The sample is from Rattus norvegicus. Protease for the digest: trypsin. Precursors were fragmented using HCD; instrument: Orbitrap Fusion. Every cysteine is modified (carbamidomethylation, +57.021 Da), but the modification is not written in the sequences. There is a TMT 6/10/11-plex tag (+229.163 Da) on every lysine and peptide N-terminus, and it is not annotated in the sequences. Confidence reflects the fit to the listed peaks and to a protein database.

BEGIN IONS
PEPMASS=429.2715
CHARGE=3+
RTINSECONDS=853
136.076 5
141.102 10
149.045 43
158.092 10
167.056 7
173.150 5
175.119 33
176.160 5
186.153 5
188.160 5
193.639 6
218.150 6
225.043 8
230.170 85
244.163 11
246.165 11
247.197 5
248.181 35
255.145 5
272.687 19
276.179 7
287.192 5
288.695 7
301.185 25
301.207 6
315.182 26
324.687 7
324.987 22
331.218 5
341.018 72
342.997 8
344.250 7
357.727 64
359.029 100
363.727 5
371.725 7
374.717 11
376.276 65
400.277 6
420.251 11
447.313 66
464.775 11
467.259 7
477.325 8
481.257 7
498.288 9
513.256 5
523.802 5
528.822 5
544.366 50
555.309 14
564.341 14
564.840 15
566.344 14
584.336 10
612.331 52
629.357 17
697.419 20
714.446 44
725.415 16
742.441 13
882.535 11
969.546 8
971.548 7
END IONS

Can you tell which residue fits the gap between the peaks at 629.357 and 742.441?
A residue mass of 113.084, that of leucine or isoleucine (L/I), matches the observed gap of 113.084.

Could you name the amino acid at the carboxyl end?
That is lysine (K).

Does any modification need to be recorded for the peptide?
No.

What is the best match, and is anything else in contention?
{"REGGLPAK": 0.99}

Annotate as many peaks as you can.
b1^2+ at 193.639, intact tag at 230.170, y3^2+ at 272.687, b4^2+ at 315.182, b5^2+ at 371.725, y1 at 376.276, b6^2+ at 420.251, y2 at 447.313, b2-NH3 at 498.288, y3 at 544.366, b3-NH3 at 555.309, b4-NH3 at 612.331, b4 at 629.357, a5 at 714.446, b5-NH3 at 725.415, b5 at 742.441

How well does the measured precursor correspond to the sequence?
Theoretical m/z = 429.2713, thus error = +0.5 ppm.

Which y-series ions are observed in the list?
y1, y2 and y3.

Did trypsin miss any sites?
missed=1; after R1.